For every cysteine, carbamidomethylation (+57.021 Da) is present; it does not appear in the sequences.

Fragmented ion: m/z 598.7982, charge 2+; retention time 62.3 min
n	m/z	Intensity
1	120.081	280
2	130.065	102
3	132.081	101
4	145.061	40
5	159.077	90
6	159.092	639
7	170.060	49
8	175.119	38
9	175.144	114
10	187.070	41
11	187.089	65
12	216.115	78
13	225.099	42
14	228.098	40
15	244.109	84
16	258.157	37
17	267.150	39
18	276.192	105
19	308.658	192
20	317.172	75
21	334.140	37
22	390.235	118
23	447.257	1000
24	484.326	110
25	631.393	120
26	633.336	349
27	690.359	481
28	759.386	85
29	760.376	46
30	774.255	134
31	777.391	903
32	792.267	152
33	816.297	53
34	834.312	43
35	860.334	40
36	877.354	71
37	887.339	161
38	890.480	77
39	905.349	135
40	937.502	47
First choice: VCNFTTWIR - fairly high
Elemental formula: C54H81N15O14S; Calculated monoisotopic mass: 1195.5808 Da; Cleavages seen: 2 of 8; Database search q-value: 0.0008; Source protein: trypsin (prss1, Q561Z7); Observed mass: 1195.582 Da; Order not fixed by the main ion series: V1-C2, N3-I8
Peak annotations:
mz,ion
175.119,y1 +R
937.502,y7
120.081,imm(F)
159.092,imm(W)

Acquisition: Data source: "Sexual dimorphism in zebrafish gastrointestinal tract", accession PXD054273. Species of origin: Danio rerio. Sample conditions: material: gastrointestinal tract. Proteins were cut into peptides with trypsin. Instrument: Q Exactive HF; fragmentation: HCD.